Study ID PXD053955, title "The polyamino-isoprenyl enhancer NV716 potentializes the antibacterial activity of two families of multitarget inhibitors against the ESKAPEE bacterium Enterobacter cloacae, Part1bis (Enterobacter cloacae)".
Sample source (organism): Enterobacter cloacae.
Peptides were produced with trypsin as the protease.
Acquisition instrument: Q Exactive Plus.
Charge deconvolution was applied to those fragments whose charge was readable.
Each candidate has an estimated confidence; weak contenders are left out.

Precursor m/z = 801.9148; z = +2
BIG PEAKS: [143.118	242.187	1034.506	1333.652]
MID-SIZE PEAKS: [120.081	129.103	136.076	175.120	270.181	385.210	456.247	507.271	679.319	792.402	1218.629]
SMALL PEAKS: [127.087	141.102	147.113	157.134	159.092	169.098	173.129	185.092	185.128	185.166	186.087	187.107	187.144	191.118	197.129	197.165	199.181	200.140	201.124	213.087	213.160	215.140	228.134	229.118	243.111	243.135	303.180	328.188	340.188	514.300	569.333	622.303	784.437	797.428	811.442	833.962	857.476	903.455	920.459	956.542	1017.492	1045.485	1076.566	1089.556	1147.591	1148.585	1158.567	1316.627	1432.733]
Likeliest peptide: [Carbamidomethyl]-LVDAINQLGDGFQR, probability 85%
Modifications: carbamidomethylation on the N-terminus | Molecular formula: C69H111N21O23 | Precursor mass error: -0.7 ppm | Bonds covered: 12 of 13 | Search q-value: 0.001
Assigned peaks: 175.120 y1, 303.180 y2, 507.271 y4, 622.303 y5, 679.319 y6, 792.402 y7, 920.459 y8, 1034.506 y9, 1147.591 y10, 1218.629 y11, 1333.652 y12, 1432.733 y13, 270.181 b2, 385.210 b3, 456.247 b4, 569.333 b5, 811.442 b7, 1316.627 y12-NH3, 143.118 a1, 242.187 a2, 157.134 int AI-CO, 185.128 int AI, 200.140 int IN-CO, 228.134 int IN, 243.111 int NQ, 120.081 F immonium, 1148.585 y10 isotope